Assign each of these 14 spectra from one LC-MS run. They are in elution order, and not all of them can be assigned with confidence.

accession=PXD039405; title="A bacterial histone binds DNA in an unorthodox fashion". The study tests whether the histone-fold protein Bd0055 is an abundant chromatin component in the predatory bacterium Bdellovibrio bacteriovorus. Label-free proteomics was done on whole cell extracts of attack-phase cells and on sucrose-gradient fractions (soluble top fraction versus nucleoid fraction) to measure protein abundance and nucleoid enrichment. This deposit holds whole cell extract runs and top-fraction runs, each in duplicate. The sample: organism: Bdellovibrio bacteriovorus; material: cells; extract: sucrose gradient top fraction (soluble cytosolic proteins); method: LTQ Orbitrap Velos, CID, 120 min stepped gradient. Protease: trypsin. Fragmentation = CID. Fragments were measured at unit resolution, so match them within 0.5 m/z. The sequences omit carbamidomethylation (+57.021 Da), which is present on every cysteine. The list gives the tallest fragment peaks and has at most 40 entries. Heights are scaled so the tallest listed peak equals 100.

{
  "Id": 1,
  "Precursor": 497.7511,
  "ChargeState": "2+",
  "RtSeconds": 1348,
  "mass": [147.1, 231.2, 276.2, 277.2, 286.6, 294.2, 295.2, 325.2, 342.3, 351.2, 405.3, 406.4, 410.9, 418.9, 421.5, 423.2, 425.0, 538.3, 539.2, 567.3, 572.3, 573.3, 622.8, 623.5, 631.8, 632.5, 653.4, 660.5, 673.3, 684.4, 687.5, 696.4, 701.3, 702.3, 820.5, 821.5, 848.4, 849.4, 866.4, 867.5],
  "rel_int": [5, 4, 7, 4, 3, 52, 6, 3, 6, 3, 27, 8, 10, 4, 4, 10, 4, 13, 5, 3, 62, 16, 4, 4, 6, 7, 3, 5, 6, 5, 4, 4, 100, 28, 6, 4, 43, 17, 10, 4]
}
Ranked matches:
* MYKFMFK 0.75
Peak labels: 147.1: y1; 276.2: y2-H2O; 294.2: y2; 405.3: b3-H2O; 406.4: b3-H2O+i; 423.2: b3; 572.3: y4; 573.3: y4+i; 684.4: b5-NH3; 701.3: b5; 702.3: b5+i; 820.5: a6; 848.4: b6; 849.4: b6+i

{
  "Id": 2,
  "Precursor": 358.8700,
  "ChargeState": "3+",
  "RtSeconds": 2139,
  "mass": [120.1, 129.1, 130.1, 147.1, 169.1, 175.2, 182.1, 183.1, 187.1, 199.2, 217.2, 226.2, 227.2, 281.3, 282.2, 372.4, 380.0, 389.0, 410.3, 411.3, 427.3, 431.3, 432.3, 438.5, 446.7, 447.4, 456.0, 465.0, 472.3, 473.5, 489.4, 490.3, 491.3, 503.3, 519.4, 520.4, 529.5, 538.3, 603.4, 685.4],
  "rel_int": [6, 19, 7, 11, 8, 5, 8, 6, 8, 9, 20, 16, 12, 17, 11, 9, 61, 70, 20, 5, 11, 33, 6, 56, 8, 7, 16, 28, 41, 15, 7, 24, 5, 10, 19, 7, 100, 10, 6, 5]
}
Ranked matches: unknown

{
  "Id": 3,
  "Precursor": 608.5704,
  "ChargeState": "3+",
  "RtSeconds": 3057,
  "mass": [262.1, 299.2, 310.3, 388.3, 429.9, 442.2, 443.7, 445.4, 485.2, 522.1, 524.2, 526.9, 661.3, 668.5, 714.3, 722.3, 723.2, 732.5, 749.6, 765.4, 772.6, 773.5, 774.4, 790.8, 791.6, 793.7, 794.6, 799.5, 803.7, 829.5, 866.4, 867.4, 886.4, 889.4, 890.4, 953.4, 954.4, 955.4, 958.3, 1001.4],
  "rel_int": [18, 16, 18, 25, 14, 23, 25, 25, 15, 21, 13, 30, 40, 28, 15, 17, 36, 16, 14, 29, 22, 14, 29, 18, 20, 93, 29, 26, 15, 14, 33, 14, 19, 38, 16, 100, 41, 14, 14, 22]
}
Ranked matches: not identified

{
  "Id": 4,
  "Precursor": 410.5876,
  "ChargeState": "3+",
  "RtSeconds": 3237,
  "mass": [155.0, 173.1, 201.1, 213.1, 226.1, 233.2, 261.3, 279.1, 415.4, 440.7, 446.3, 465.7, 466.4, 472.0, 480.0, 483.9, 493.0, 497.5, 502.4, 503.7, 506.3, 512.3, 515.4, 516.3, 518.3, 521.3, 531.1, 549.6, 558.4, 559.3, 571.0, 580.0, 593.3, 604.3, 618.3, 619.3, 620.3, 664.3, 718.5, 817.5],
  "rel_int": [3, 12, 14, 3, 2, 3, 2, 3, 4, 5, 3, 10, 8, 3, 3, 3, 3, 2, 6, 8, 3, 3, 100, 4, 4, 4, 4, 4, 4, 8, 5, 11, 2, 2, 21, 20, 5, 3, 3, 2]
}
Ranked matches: not identified

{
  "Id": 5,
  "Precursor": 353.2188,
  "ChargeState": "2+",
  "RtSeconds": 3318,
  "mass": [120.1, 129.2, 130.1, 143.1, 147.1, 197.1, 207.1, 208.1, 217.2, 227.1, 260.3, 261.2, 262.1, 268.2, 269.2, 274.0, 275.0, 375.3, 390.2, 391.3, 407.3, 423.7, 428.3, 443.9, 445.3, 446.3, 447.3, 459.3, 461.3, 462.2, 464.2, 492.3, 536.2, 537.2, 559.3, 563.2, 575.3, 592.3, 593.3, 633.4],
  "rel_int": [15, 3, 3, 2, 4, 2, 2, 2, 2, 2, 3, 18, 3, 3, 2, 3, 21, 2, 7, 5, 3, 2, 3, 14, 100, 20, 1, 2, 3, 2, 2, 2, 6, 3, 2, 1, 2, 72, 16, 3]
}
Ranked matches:
* IFLGAGK 0.60
Peak labels: 120.1: Imm-F; 129.2: y1-H2O; 147.1: y1; 261.2: b2; 275.0: y3; 428.3: y5-NH3; 445.3: y5; 446.3: y5+i; 559.3: b6; 592.3: y6; 593.3: y6+i

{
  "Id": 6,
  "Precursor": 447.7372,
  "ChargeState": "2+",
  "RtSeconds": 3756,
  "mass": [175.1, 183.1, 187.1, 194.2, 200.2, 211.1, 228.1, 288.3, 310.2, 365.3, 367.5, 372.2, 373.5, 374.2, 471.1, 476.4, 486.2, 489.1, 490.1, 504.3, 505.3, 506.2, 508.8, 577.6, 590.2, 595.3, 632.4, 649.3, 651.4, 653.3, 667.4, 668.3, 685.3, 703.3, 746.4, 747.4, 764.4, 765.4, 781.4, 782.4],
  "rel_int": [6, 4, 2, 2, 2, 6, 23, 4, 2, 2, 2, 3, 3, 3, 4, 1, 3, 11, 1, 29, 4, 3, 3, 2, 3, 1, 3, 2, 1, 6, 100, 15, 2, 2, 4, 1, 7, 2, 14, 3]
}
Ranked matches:
* LNYDTIR 0.50
* INYDTIR 0.50
Peak labels (first sequence): 175.1: y1; 200.2: a2; 211.1: b2-NH3; 228.1: b2; 288.3: y2; 372.2: y3-NH3; 374.2: b3-NH3; 486.2: y4-H2O; 489.1: b4-NH3; 490.1: b4-NH3+i; 504.3: y4; 505.3: y4+i; 506.2: b4; 590.2: b5-NH3; 649.3: y5-H2O; 667.4: y5; 668.3: y5+i; 703.3: b6-NH3; 764.4: y6-NH3; 765.4: y6-NH3+i; 781.4: y6; 782.4: y6+i

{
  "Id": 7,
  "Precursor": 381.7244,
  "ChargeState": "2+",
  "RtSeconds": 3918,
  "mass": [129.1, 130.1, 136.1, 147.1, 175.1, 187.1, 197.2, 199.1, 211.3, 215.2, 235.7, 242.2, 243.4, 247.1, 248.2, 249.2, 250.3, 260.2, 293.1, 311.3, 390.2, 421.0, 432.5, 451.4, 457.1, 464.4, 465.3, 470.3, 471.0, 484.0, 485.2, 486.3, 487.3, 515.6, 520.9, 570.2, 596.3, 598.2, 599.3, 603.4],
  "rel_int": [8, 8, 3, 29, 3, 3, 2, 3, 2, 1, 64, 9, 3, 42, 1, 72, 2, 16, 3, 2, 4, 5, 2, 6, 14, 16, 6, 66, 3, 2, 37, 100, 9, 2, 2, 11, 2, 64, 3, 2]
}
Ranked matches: none found

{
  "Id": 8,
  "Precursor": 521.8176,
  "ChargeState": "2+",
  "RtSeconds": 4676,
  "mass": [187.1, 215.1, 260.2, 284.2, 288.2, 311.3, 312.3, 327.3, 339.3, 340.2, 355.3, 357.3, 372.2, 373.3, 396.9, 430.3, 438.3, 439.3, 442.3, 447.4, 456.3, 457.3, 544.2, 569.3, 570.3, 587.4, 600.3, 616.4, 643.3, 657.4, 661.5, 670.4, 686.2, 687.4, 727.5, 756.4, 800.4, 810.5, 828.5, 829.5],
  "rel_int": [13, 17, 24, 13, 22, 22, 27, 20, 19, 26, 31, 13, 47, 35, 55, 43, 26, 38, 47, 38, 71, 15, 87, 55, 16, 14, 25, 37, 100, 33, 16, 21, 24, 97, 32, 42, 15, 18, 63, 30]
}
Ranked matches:
* LTTGTLPIAR 0.95
Molecular formula: C46H83N13O14
Peak labels: 187.1: a2; 215.1: b2; 288.2: a3; 355.3: b4-H2O or y7-H2O^2; 438.3: y4-H2O; 456.3: y4; 457.3: y4+i; 569.3: y5; 570.3: y5+i; 587.4: b6; 670.4: y6; 727.5: y7; 810.5: y8-H2O; 828.5: y8; 829.5: y8+i

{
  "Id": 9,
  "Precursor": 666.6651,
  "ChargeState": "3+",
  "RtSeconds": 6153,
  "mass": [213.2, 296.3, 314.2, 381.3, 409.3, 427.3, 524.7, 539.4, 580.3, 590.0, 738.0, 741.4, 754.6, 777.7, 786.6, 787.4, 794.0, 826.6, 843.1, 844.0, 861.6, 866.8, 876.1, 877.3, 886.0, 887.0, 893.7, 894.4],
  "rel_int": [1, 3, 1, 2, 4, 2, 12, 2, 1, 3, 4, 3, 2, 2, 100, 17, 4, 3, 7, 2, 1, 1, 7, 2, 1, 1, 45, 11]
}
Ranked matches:
* LVTLPPQPWEHYENM(+15.99)K 0.90
Molecular formula: C92H136N22O26S
Peak labels: 213.2: b2; 296.3: b3-H2O; 409.3: b4-H2O; 427.3: b4; 524.7: y12^3; 738.0: y11^2; 786.6: y12^2; 843.1: y13^2; 893.7: y14^2

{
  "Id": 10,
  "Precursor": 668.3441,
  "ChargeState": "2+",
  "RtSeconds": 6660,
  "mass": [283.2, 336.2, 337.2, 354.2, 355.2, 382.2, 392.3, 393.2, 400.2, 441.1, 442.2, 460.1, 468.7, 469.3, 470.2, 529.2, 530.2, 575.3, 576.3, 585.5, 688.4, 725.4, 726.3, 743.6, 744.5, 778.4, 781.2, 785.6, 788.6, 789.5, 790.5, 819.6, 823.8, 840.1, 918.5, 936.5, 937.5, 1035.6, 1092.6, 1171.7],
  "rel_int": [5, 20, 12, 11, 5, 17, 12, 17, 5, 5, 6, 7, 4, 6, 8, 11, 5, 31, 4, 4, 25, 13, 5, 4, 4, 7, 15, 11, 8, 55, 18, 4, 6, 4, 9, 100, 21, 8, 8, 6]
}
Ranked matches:
* ENGVFTIDEAIK 0.99
Molecular formula: C59H94N14O21
Peak labels: 283.2: b3-H2O; 382.2: b4-H2O; 400.2: b4; 442.2: y4-H2O; 468.7: y8^2; 529.2: b5-H2O; 575.3: y5; 576.3: y5+i; 688.4: y6; 789.5: y7; 790.5: y7+i; 918.5: y8-H2O; 936.5: y8; 937.5: y8+i; 1035.6: y9; 1092.6: y10; 1171.7: b11-H2O

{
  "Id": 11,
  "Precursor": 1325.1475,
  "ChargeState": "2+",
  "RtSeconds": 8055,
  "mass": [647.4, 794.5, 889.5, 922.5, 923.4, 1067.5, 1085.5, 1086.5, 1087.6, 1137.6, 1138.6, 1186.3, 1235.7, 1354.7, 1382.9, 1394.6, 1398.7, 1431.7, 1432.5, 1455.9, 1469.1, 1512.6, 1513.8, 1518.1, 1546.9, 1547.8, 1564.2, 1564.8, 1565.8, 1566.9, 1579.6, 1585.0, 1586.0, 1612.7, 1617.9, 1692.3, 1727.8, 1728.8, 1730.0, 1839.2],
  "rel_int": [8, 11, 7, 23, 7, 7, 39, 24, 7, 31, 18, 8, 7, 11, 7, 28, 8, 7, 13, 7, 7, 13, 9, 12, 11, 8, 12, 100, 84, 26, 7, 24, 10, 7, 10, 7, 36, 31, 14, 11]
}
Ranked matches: unidentified

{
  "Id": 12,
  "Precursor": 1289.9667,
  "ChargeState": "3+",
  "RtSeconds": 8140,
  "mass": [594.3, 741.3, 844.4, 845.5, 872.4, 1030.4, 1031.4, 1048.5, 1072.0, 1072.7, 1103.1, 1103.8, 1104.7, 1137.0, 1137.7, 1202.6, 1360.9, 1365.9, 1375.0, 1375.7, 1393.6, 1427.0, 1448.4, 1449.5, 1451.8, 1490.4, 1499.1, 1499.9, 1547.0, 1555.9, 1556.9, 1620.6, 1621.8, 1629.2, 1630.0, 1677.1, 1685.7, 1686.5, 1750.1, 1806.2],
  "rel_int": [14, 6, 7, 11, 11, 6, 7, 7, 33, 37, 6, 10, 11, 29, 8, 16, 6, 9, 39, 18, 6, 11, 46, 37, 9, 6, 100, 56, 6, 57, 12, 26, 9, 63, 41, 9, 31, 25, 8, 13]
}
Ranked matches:
* EQLQIFLTFDETMEPAEEARELGSPTLNENLFR 0.90
Molecular formula: C170H263N43O58S
Peak labels: 594.3: b5-H2O; 741.3: b6-H2O; 844.4: a7; 872.4: b7; 1072.0: y19^2; 1103.1: b19-H2O^2; 1137.0: y20^2; 1202.6: y21^2; 1360.9: y12; 1365.9: y24-H2O^2; 1375.0: y24^2; 1448.4: y25^2; 1499.1: y26^2; 1629.2: y28^2; 1685.7: y29^2; 1806.2: y31^2

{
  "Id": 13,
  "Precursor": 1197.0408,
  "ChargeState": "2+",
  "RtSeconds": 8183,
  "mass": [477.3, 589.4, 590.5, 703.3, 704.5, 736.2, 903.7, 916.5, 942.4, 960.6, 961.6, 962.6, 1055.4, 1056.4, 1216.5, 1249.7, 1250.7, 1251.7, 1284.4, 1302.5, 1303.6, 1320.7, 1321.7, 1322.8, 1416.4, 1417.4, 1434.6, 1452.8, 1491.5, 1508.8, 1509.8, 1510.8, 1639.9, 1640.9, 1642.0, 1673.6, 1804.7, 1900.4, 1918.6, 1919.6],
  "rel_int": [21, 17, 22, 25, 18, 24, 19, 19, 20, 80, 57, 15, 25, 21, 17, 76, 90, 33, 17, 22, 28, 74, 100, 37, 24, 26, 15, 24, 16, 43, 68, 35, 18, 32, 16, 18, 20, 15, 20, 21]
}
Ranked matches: unknown

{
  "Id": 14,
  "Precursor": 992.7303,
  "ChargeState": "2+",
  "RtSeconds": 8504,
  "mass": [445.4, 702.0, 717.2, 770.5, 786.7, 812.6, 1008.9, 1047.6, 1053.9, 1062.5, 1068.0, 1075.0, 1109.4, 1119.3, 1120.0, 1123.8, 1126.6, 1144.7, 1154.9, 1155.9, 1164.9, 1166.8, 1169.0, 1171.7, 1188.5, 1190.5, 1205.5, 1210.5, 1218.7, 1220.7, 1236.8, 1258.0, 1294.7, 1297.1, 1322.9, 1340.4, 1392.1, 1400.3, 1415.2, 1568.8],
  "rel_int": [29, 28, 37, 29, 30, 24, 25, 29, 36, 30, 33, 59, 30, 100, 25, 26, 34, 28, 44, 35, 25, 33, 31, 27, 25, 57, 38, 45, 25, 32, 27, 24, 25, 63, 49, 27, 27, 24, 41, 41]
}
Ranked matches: unknown